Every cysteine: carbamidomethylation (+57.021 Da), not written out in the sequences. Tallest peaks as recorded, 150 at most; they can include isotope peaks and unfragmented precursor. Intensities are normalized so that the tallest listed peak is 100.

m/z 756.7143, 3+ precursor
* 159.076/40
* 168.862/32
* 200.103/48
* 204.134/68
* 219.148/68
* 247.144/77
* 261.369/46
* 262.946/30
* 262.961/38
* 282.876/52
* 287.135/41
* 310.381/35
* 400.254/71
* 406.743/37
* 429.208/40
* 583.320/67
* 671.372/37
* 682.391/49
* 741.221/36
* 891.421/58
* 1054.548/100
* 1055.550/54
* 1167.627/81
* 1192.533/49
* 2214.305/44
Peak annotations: 583.320 (y5), 682.391 (y6 +V), 1054.548 (y10), 1167.627 (y11 +I), 159.076 (b2 +SA), 287.135 (b3 +Q), 429.208 (b5 +AA), 1055.550 (y10 isotope)
Top candidate: SAQAALENMNAISEGVVHADLK
Confidence in the match: 0.90
Next best: n/a
Mods: none | Formula: C95H158N28O34S | Theoretical neutral mass: 2267.1216 Da | Share of listed intensity explained: 36% | Protein: Nucleolar protein 56 (NOP56, A0A671U415) | Species: Sparus aurata | Neutral mass: 2267.121 Da

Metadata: Sample: Sparus aurata. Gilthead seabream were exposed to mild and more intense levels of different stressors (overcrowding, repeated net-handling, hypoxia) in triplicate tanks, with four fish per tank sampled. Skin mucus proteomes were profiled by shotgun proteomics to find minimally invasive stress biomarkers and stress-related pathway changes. Sample details: material: skin mucus; treatment: hypoxia. Digested with trypsin. Data acquired on Q Exactive.